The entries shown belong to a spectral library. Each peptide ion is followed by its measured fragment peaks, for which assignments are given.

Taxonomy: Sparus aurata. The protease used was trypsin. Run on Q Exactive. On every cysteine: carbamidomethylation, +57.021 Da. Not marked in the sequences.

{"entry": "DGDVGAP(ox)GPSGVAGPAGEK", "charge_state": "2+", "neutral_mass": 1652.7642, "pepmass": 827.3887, "peak_list": [[171.076, 246, "int. P(ox)G"], [173.056, 92, "b2"], [184.704, 62], [189.086, 84], [288.082, 395, "b3"], [412.182, 84, "int. P(ox)GPSG"], [416.141, 149], [485.253, 97, "y11^2"], [501.267, 124, "y5"], [515.208, 148, "b6"], [532.284, 84], [558.286, 159, "y6"], [570.288, 189, "y13^2"], [629.323, 225, "y7"], [660.240, 73], [717.359, 208], [774.556, 86], [776.433, 88], [785.411, 83, "y9"], [848.210, 83], [880.426, 259], [969.495, 132, "y11"], [979.490, 88], [1026.522, 120, "y12"], [1123.546, 182], [1139.566, 1000, "y13"], [1210.581, 108]]}
Posterior probability: 90%

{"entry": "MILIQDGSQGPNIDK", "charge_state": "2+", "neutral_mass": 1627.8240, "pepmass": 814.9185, "peak_list": [[120.637, 83], [129.103, 92, "y1-H2O"], [148.700, 82], [172.717, 82], [182.323, 75], [199.181, 261, "int. IL-CO"], [215.478, 75], [217.137, 688, "a2"], [227.175, 162, "int. IL"], [245.132, 1000, "b2"], [247.499, 74], [262.140, 182, "y2"], [280.609, 75], [282.878, 92], [313.194, 100], [358.215, 586, "b3"], [372.906, 73], [586.321, 180, "y5"], [643.342, 250, "y6"], [785.769, 117], [870.468, 99], [915.454, 222, "y9"], [1030.481, 316, "y10"], [1032.162, 106], [1141.511, 431, "y11-NH3"], [1158.540, 314, "y11"], [1271.625, 201, "y12"], [1391.469, 93]]}
Posterior probability: 98%

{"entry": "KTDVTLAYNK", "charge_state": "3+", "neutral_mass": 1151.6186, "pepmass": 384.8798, "peak_list": [[84.045, 224], [84.081, 495, "Imm-K-NH3"], [86.097, 1000, "Imm-L/I"], [87.056, 105, "Imm-N"], [88.040, 89, "Imm-D"], [92.654, 138], [101.071, 94], [102.055, 101], [110.072, 205], [120.081, 156], [129.066, 73], [129.102, 502, "y1-H2O"], [130.086, 154, "y1-NH3"], [136.076, 279, "Imm-Y"], [147.113, 201, "y1"], [171.076, 105], [173.128, 86], [175.119, 163], [180.105, 70], [183.149, 51], [185.128, 50], [185.165, 137], [187.107, 200], [187.144, 143], [189.087, 76], [197.128, 54], [201.123, 49], [207.112, 59], [215.102, 53], [217.081, 116], [221.128, 54], [226.118, 107], [235.107, 48], [243.145, 82, "y2-H2O"], [244.129, 127, "y2-NH3"], [261.156, 196, "y2"], [262.150, 64], [278.135, 55], [303.178, 104], [316.149, 53, "int. TDV"], [345.176, 62, "b3"], [359.203, 366], [372.864, 155], [379.695, 71], [389.249, 64], [413.730, 66], [419.245, 47], [424.217, 148, "y3"], [440.235, 165], [468.255, 74], [470.271, 77], [475.264, 58], [495.256, 129, "y4"], [506.229, 52], [527.281, 55, "b5-H2O"], [545.293, 47, "b5"], [552.313, 92], [555.263, 166], [581.338, 49], [608.340, 54, "y5"], [623.350, 197], [678.392, 51], [736.433, 64], [837.482, 83]]}
Posterior probability: 99%